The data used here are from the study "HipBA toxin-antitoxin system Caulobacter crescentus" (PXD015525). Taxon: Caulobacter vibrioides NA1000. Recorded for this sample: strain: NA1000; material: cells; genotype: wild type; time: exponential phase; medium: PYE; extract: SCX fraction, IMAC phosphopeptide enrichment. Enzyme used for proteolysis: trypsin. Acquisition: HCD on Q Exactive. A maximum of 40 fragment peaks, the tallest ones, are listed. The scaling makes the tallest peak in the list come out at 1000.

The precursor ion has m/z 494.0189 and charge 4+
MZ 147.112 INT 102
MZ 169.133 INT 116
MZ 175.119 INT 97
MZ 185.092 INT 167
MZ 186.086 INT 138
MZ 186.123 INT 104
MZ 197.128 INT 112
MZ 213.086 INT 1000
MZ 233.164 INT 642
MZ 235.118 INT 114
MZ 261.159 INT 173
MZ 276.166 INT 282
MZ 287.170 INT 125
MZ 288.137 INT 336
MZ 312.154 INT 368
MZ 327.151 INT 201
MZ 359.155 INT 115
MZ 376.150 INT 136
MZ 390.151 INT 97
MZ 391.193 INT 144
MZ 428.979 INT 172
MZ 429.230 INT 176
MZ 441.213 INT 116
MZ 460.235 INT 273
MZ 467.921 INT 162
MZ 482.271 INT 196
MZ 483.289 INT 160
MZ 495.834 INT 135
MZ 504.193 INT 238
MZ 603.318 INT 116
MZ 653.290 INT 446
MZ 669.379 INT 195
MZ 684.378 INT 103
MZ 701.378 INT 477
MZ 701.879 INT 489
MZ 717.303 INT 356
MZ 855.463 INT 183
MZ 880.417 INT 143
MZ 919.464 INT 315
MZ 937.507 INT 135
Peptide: IFPDVPVTGKPAEVRM(diox)GK 0.35; anything else 0.65
Fragment assignments:
  147.11 y1 +K
  919.46 y8
  460.24 y8 2+
  603.32 y11 2+ +TGK
  701.38 y13 2+ +PV
  467.92 y13 3+
  428.98 y16 4+ +PDV
  261.16 b2 +IF
  186.12 y2-H2O
  233.16 a2
  287.17 internal TGK
  312.15 internal PDV
  483.29 internal PVTGK
  429.23 y16 4+ M+1
  701.88 y13 2+ M+1